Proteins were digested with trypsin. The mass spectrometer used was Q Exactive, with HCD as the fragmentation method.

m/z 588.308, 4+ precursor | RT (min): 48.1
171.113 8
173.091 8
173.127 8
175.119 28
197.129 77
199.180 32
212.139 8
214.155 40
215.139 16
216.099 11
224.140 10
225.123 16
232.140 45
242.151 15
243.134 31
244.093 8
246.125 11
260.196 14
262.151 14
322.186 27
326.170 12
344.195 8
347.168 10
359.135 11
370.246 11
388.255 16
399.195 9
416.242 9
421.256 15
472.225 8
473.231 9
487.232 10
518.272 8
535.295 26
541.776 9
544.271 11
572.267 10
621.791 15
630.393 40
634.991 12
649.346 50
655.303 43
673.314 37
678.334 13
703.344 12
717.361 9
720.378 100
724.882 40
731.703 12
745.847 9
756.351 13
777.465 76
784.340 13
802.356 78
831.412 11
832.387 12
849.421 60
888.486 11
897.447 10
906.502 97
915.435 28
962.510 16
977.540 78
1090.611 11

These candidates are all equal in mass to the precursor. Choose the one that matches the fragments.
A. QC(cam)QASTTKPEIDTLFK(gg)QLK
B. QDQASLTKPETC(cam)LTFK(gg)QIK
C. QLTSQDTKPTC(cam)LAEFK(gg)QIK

C
b and y ions that find a matching peak: 5 for A, 5 for B and 9 for C.

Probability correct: 0.99
Ion assignments:
y6	906.502
y7	977.540
y5	777.465
b6-18	655.303
y11^2	724.882
y4	630.393
a2	214.155
b6	673.314
y3	388.255
b2-17	225.123
b2	242.151
b11-18^2	621.791
y2	260.196
b7-18	756.351
b12-18^2	678.334
b3-17	326.170
y6-18	888.486
y3-18	370.246
int(PTC(cam))	359.135
int(KPTC(cam))	487.232
b2-18	224.140
b10-18^2	541.776
int(QDTK)	473.231
int(FK(gg)Q)	518.272
int(PTC(cam)L)	472.225